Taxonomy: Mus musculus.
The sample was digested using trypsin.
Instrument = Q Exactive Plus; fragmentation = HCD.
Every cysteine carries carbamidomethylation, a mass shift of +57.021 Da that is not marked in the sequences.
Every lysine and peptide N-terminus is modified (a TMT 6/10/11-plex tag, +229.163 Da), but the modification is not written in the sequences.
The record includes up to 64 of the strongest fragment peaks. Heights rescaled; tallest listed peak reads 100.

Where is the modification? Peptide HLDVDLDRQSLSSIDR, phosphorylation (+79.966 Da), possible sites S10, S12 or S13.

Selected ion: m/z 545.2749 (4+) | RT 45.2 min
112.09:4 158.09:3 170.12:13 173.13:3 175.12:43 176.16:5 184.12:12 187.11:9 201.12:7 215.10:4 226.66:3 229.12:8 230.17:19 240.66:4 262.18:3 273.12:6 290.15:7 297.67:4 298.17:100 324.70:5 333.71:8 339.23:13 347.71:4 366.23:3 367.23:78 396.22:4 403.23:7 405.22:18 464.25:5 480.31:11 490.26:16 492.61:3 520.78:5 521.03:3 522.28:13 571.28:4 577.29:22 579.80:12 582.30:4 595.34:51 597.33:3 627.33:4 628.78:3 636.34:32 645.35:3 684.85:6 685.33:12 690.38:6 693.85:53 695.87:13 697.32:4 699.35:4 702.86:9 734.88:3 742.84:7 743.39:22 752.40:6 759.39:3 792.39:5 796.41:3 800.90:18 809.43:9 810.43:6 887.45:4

The modification is on S10: HLDVDLDRQS(+79.97)LSSIDR. Localization to S10 is in line with y5 at 577.29 and y6 at 690.38; localization to S12 is not. y4 at 490.26, y5 at 577.29 and y6 at 690.38: consistent with S10, not with S13.

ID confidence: 0.99
Annotation: 112.09 (imm R-NH3); 158.09 (y1-NH3); 173.13 (internal-LS-CO); 175.12 (y1); 184.12 (b1^2+); 187.11 (internal-DV-CO); 201.12 (internal-LS); 215.10 (internal-DV); 229.12 (internal-LD); 230.17 (intact tag); 240.66 (b2^2+); 273.12 (y2-NH3); 290.15 (y2); 298.17 (b3^2+); 339.23 (a1); 347.71 (b4^2+); 367.23 (b1); 396.22 (b5-H2O^2+); 403.23 (y3); 405.22 (b5^2+); 480.31 (b2); 490.26 (y4); 520.78 (precursor-H3PO4^4+); 521.03 (precursor-H3PO4^4+ 13C); 522.28 (y9-H3PO4^2+); 577.29 (y5); 579.80 (y10-H3PO4^2+); 595.34 (b3); 597.33 (b8^2+); 628.78 (y10^2+); 636.34 (y11-H3PO4^2+); 690.38 (y6); 693.85 (y12-H3PO4^2+); 695.87 (b10-H3PO4^2+); 742.84 (y12^2+); 743.39 (y13-H3PO4^2+); 752.40 (b11-H3PO4^2+); 759.39 (y7-H3PO4); 800.90 (y14-H3PO4^2+); 809.43 (b5); 887.45 (y8-H3PO4)